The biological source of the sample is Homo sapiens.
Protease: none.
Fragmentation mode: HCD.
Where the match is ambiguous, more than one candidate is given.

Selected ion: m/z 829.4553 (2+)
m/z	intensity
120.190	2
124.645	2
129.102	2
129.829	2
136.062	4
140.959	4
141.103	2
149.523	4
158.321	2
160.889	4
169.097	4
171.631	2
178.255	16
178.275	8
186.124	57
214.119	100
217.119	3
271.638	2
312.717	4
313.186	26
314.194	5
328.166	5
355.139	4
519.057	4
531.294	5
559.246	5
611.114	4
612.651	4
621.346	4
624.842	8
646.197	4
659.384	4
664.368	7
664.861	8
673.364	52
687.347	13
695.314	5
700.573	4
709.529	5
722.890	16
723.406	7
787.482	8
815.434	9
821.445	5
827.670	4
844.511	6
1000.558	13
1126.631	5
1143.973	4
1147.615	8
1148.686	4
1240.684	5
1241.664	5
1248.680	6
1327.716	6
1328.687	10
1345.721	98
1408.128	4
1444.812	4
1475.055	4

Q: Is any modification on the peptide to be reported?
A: Nope.

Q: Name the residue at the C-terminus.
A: Serine [S].

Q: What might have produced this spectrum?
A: NVVPTFGKKKGPNANS (confident)

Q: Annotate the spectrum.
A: 186.124 a_2, 214.119 b_2, 313.186 b_3, 531.294 int(PTFGK), 559.246 y_6, 624.842 y_12(2+), 659.384 int(PTFGKK), 664.368 y_13-18(2+), 664.861 y_13-17(2+), 673.364 y_13(2+), 687.347 y_7, 722.890 y_14(2+), 815.434 y_8, 1000.558 y_10, 1147.615 y_11, 1248.680 y_12, 1327.716 y_13-18, 1328.687 y_13-17, 1345.721 y_13, 1444.812 y_14

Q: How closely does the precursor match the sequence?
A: The expected m/z is 829.4547, making the error +0.8 ppm.